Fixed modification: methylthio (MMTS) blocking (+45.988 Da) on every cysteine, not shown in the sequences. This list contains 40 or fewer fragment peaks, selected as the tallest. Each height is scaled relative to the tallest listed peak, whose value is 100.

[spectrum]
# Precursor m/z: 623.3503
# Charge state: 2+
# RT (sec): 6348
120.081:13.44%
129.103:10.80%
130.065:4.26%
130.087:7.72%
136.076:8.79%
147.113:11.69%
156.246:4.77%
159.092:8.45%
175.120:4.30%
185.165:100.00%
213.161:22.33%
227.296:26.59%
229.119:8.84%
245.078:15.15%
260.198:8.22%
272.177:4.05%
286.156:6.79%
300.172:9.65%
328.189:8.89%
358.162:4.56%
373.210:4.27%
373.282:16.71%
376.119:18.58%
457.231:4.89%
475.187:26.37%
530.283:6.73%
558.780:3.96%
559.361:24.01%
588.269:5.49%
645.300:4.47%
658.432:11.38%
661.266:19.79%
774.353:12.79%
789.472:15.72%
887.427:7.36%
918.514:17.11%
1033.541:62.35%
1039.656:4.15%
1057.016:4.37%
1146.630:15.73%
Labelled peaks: y1 +K = 147.113, y2 +I = 260.198, y3 +L = 373.282, y4 +W = 559.361, y5 +V = 658.432, y6 +M = 789.472, y7 +E = 918.514, y8 +D = 1033.541, y9 +L = 1146.630, b2 +VL = 213.161, b3 +D = 328.189, b4 +E = 457.231, b5 +M = 588.269, y1-H2O = 129.103, y1-NH3 = 130.087, a2 = 185.165, internal LD = 229.119, internal DE = 245.078, internal WL-CO = 272.177, internal VW = 286.156, internal WL = 300.172, internal LDE = 358.162, internal DEM = 376.119, internal DEMV = 475.187, internal MVWL = 530.283, Imm-W = 159.092
Plausible peptides:
- VLDEMVWLIK, 0.99
Mods: none
Elemental formula: C59H96N12O15S
Matched intensity: 79%
Cleavages seen: 9 of 9
Order taken from the database: none

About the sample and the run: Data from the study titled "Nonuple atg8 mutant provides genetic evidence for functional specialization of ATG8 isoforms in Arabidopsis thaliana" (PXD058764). Taxon: Arabidopsis thaliana. Sample conditions: strain: Col-0; material: seedlings, 7-day-old; extract: streptavidin pull-down of biotinylated proteins, on-bead trypsin digest. Protein digestion was performed with trypsin. For these measurements the instrument was Orbitrap Exploris 480 and fragmentation was done by HCD.